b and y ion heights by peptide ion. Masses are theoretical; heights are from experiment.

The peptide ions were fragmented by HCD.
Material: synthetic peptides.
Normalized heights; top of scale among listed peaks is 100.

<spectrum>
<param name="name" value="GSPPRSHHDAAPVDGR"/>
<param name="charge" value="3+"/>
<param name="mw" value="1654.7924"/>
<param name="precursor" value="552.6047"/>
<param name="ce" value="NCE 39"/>
<mzs>145.061 175.119 232.140 272.148 343.185 347.167 428.712 446.236 469.228 486.226 495.267 521.744 543.289 557.263 582.299 614.326 659.324 685.363 707.850 719.358 756.377 800.390 937.449 971.444 1113.518 1161.540</mzs>
<intensities>6 8 100 8 2 9 3 4 8 26 3 11 46 4 4 20 3 50 20 38 24 37 4 3 2 3</intensities>
<annotation>"b2" "y1" "y2" "y5++" "y7++" "y3" "b8++" "y4" "y9++" "b9++" "b5" "b10++" "y5" "b11++" "b6" "y6" "y12++" "y7" "y13++" "b7" "y14++" "y8" "y9" "b9" "b11" "y11"</annotation>
</spectrum>

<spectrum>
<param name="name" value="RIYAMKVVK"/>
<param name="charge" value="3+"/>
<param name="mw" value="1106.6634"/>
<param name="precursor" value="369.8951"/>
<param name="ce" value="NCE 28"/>
<mzs>147.113 237.176 246.181 270.192 302.696 338.215 345.250 382.218 431.752 433.256 473.345 481.286 504.293 604.385 635.333 675.422 763.428 862.497</mzs>
<intensities>65 3 34 48 9 3 32 5 42 66 34 10 100 20 72 13 31 6</intensities>
<annotation>"y1" "y4++" "y2" "b2" "y5++" "y6++" "y3" "b6++" "b7++" "b3" "y4" "b8++" "b4" "y5" "b5" "y6" "b6" "b7"</annotation>
</spectrum>

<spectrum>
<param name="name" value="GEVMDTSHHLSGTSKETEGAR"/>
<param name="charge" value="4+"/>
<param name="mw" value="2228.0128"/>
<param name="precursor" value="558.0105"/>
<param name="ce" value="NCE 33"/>
<mzs>175.119 187.071 246.156 267.138 286.140 303.178 395.706 432.220 439.222 458.232 489.746 503.918 518.257 532.929 533.268 561.773 566.612 604.954 618.315 642.955 648.634 662.310 681.657 686.844 755.374 790.405 798.890 849.414 877.437 906.927 972.447 1035.506 1122.539 1235.623 1372.682</mzs>
<intensities>5 65 1 1 19 13 5 8 6 3 2 8 7 8 30 17 26 60 15 25 100 31 31 23 10 6 8 9 6 20 5 3 6 3 1</intensities>
<annotation>"y1" "b2" "y2" "y5++" "b3" "y3" "y7++" "y4" "y8++" "y13+++" "y9++" "y14+++" "y10++" "y15+++" "y5" "y11++" "y16+++" "y17+++" "y12++" "b18+++" "y18+++" "y6" "y19+++" "y13++" "y14++" "y7" "y15++" "y16++" "y8" "y17++" "y18++" "y10" "y11" "y12" "y13"</annotation>
</spectrum>

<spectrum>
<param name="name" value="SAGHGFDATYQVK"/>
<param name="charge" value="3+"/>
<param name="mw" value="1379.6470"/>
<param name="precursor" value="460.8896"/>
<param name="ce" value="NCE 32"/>
<mzs>147.113 159.076 216.098 246.181 269.155 279.127 319.679 336.640 353.157 355.198 372.159 374.240 410.178 537.303 557.247 568.244 583.285 611.796 638.351 647.315 672.274 709.388 743.311 824.415 844.358 971.483 1028.505</mzs>
<intensities>43 34 2 59 3 2 5 10 19 2 4 29 19 100 22 2 9 8 65 3 67 19 29 8 5 4 14</intensities>
<annotation>"y1" "b2" "b3" "y2" "y4++" "b6++" "y5++" "b7++" "b4" "y6++" "b8++" "y3" "b5" "y4" "b6" "b11++" "y10++" "y11++" "y5" "y12++" "b7" "y6" "b8" "y7" "b9" "y8" "y9"</annotation>
</spectrum>

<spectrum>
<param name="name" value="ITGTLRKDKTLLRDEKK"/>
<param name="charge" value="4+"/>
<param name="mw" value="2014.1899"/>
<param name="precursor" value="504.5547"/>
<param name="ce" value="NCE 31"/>
<mzs>147.113 215.139 275.208 372.224 404.250 451.277 501.801 507.309 519.277 548.337 557.833 565.848 581.004 582.019 601.027 614.375 623.362 623.702 634.709 675.378 748.967 765.460 788.462 822.002 871.002 872.526 901.036 901.547 1002.594</mzs>
<intensities>32 11 14 1 8 4 3 2 1 3 3 10 1 3 53 4 10 5 100 2 1 1 4 1 2 1 1 4 3</intensities>
<annotation>"y1" "b2" "y2" "b10+++" "y3" "y7++" "y8++" "b9++" "y4" "y13+++" "b10++" "y9++" "b15+++" "y14+++" "y15+++" "b11++" "y10++" "b16+++" "y16+++" "y5" "b13++" "y12++" "y6" "y13++" "b15++" "y14++" "y15++" "y7" "y8"</annotation>
</spectrum>

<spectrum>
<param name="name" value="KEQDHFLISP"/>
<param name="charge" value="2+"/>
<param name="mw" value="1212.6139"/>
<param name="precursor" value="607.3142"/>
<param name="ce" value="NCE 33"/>
<mzs>116.071 203.103 319.648 393.182 449.725 501.230 506.267 549.783 638.289 785.358 898.442 1011.526 1098.558</mzs>
<intensities>100 96 19 56 56 3 12 18 30 33 42 31 11</intensities>
<annotation>"y1" "y2" "b5++" "b6++" "b7++" "b4" "b8++" "b9++" "b5" "b6" "b7" "b8" "b9"</annotation>
</spectrum>

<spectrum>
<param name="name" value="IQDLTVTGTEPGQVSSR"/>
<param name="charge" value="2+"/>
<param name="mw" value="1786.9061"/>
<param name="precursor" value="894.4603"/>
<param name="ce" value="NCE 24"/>
<mzs>175.119 242.150 349.183 357.177 448.251 470.261 571.309 670.377 730.384 771.425 828.446 859.427 960.474 1017.496 1058.536 1118.544 1217.612 1318.660 1431.744 1546.771</mzs>
<intensities>7 20 16 37 9 11 11 17 87 9 5 23 17 65 9 100 32 34 6 15</intensities>
<annotation>"y1" "b2" "y3" "b3" "y4" "b4" "b5" "b6" "y7" "b7" "b8" "y8" "y9" "y10" "b10" "y11" "y12" "y13" "y14" "y15"</annotation>
</spectrum>

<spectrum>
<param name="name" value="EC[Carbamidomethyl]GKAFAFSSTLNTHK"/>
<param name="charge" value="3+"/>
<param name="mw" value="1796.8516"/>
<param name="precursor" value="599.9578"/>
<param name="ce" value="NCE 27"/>
<mzs>147.113 284.172 290.081 306.677 347.102 347.155 357.201 382.673 385.219 400.717 444.233 456.208 475.197 499.262 499.724 517.767 543.240 546.234 553.285 612.346 626.820 662.338 693.302 713.394 726.386 754.896 764.340 800.426 826.380 834.912 887.458 911.408 998.440 1034.526 1085.472 1105.564 1186.520 1323.669</mzs>
<intensities>23 17 19 11 2 2 26 7 14 43 54 13 1 54 7 32 2 5 7 70 5 7 10 70 5 52 36 93 9 10 100 13 6 16 2 6 2 2</intensities>
<annotation>"y1" "y2" "b2" "y5++" "b3" "b6++" "y6++" "b7++" "y3" "y7++" "y8++" "b8++" "b4" "y4" "b9++" "y9++" "b10++" "b5" "y10++" "y5" "y11++" "y12++" "b6" "y6" "y13++" "y14++" "b7" "y7" "b15++" "y15++" "y8" "b8" "b9" "y9" "b10" "y10" "b11" "y12"</annotation>
</spectrum>

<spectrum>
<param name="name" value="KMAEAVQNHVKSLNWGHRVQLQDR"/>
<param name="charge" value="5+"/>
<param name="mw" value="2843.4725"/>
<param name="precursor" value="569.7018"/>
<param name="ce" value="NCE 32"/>
<mzs>175.119 260.143 290.146 432.230 457.762 470.245 505.248 526.291 531.260 554.802 579.648 612.671 630.328 644.328 647.842 658.357 659.347 662.346 696.362 696.372 704.863 739.058 758.416 761.405 772.071 772.081 795.760 804.921 838.774 862.453 868.969 918.503</mzs>
<intensities>86 4 3 6 5 13 8 29 19 100 12 7 13 8 58 13 10 11 31 31 26 11 9 15 15 15 44 23 17 15 22 11</intensities>
<annotation>"y1" "b2" "y2" "y10+++" "y7++" "y11+++" "b9++" "y8++" "b5" "y9++" "y14+++" "y15+++" "b6" "b17+++" "y10++" "y16+++" "y5" "b12++" "b18+++" "y17+++" "y11++" "y18+++" "y6" "y12++" "b20+++" "y19+++" "y20+++" "y13++" "y21+++" "y22+++" "y14++" "y15++"</annotation>
</spectrum>

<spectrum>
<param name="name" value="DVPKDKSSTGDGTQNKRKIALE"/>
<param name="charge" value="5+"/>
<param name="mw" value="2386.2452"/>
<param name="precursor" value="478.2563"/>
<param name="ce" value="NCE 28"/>
<mzs>148.060 215.103 261.145 339.173 400.907 429.222 458.256 477.263 486.303 510.946 539.957 550.333 568.967 600.857 629.367 650.008 686.881 692.706 715.392</mzs>
<intensities>100 39 7 2 3 3 16 7 10 6 5 17 5 12 24 11 10 14 22</intensities>
<annotation>"y1" "b2" "y2" "b10+++" "y10+++" "b8++" "y12+++" "y13+++" "y8++" "y14+++" "y15+++" "y9++" "y16+++" "y10++" "y11++" "y18+++" "y12++" "y19+++" "y13++"</annotation>
</spectrum>